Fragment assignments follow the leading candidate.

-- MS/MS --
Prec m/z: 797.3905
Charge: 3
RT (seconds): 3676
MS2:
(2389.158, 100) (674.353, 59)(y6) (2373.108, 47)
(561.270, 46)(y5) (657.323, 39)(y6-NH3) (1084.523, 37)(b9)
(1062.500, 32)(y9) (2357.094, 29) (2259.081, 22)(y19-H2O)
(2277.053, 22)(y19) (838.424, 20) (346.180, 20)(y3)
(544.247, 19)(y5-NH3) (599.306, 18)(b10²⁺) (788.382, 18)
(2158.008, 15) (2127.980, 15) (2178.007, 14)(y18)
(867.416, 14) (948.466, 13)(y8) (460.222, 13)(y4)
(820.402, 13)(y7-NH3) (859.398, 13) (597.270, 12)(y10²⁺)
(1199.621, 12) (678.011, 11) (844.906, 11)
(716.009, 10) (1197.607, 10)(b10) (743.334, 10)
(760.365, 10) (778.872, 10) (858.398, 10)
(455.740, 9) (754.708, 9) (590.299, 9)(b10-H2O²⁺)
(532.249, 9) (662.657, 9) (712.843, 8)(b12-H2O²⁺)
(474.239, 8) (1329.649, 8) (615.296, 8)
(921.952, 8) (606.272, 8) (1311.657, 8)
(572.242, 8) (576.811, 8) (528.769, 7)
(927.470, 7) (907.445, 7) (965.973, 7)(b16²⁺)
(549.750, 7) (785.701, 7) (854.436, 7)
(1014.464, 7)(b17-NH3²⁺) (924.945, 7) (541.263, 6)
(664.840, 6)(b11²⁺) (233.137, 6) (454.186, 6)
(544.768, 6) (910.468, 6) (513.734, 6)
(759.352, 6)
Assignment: IVLRDENDELMNQ(-17.03)YLTNNGR, probability 25% or IVLRDENDELMN(-17.03)QYLTNNGR, probability 15% or other, probability 60%
Localization is not certain.
Measured neutral mass: 2389.150 Da

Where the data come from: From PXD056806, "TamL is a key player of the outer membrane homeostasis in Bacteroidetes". Species: Flavobacterium johnsoniae. Sample conditions: medium: CYE medium. Cleavage enzyme: trypsin. The mass spectrometer used for acquisition was timsTOF Pro.